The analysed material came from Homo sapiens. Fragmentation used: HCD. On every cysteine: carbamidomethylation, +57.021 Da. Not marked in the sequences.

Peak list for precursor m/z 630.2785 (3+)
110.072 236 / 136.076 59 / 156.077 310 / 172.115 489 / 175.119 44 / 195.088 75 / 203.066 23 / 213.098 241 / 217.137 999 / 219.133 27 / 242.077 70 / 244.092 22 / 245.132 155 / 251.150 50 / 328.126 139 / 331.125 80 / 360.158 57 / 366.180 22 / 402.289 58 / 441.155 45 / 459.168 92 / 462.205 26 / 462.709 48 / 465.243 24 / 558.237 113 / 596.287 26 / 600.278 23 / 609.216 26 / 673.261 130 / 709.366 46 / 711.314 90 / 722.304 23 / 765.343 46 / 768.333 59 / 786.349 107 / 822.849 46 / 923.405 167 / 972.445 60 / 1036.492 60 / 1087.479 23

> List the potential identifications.
MLDSGADYLHLDVMDGH
Reliability: 99%

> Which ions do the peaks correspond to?
110.07 = imm H; 136.08 = imm Y; 156.08 = y1; 195.09 = y2-H2O; 203.07 = internal DS; 213.10 = y2; 217.14 = a2; 244.09 = internal GAD; 245.13 = b2; 251.15 = internal LH; 328.13 = y3; 331.13 = internal DSGA; 360.16 = b3; 366.18 = internal HLD; 441.16 = y4-H2O; 459.17 = y4; 462.21 = y8++; 465.24 = internal HLDV; 558.24 = y5; 600.28 = y10++; 673.26 = y6; 765.34 = y14++; 768.33 = y7-H2O; 786.35 = y7; 822.85 = y15++; 923.41 = y8; 1036.49 = y9